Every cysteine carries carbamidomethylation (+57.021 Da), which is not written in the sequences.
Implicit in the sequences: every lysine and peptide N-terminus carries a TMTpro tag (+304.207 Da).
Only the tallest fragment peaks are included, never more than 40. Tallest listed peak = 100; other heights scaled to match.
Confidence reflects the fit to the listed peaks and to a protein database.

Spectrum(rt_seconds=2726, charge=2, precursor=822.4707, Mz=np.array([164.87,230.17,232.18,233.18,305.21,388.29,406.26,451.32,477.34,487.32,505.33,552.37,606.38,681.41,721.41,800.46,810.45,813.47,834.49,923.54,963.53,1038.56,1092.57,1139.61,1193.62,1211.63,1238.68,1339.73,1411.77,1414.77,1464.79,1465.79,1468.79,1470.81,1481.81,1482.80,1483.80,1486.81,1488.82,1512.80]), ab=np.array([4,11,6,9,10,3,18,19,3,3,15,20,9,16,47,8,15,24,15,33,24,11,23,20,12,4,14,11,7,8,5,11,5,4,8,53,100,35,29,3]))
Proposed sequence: TVTDLEETK
How sure: 99%
Mods: only the fixed ones; Monoisotopic mass: 1642.9275 Da; Explained intensity: 52%; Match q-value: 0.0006; Protein match: AP-2 complex subunit alpha-2 (Ap2a2, P17427); Organism: Mus musculus; Peptide ends: one end was not made by the enzyme; Order taken from the database: none
Assigned peaks: 305.21 -> whole tag, 406.26 -> b1, 451.32 -> y1, 477.34 -> a2, 487.32 -> b2-18, 505.33 -> b2, 552.37 -> y2, 606.38 -> b3, 681.41 -> y3, 721.41 -> b4, 810.45 -> y4, 813.47 -> p-18^2, 834.49 -> b5, 923.54 -> y5, 963.53 -> b6, 1038.56 -> y6, 1092.57 -> b7, 1139.61 -> y7, 1193.62 -> b8, 1238.68 -> y8

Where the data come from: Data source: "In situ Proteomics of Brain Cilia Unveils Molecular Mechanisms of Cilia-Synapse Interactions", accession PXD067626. The sample was sourced from Mus musculus. Conditions of this sample: extract: streptavidin-enriched biotinylated proteins; fraction: fraction 3. The protease used was trypsin. Fragmentation was done with HCD.